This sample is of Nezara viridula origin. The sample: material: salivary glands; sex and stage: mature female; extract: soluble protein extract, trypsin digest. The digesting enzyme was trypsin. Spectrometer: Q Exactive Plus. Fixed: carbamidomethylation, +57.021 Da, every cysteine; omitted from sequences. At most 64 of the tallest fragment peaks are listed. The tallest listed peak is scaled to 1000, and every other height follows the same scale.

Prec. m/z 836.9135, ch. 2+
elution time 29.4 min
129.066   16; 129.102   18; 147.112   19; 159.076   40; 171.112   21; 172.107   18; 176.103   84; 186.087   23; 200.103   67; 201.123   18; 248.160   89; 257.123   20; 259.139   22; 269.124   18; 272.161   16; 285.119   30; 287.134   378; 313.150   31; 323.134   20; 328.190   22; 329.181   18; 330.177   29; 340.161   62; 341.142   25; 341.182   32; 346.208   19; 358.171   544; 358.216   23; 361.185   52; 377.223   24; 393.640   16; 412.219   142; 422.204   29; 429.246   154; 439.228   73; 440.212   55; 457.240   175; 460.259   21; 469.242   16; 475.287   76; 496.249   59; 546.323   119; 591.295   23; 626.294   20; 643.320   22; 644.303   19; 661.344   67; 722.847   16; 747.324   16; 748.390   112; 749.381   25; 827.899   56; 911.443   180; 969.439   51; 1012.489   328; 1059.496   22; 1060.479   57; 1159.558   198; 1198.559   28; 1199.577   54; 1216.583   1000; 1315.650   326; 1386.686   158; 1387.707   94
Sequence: TGQAVGFTYSDANITK [0.99]
Modifications: none | Monoisotopic mass: 1671.8104 Da | Share of listed intensity explained: 73% | Bond coverage: 10 of 15 | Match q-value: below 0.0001 | Measured neutral mass: 1671.812 Da
Annotated peaks: {"1216.58": "y11", "358.17": "b4", "287.13": "b3", "1315.65": "y12", "1159.56": "y10", "911.44": "y8", "457.24": "b5", "1386.69": "y13", "429.25": "a5", "546.32": "y5", "248.16": "y2", "475.29": "y4", "439.23": "b5-H2O", "200.10": "QA internal", "340.16": "b4-H2O", "496.25": "b6-H2O", "827.90": "precursor-H2O²⁺", "440.21": "b5-NH3", "159.08": "b2", "330.18": "a4", "341.14": "b4-NH3", "186.09": "GQ internal", "643.32": "b7-H2O", "259.14": "a3", "171.11": "AV internal", "257.12": "GQA internal", "147.11": "y1", "644.30": "b7-NH3", "269.12": "b3-H2O", "172.11": "QA-CO internal", "329.18": "NIT internal", "129.10": "y1-H2O"}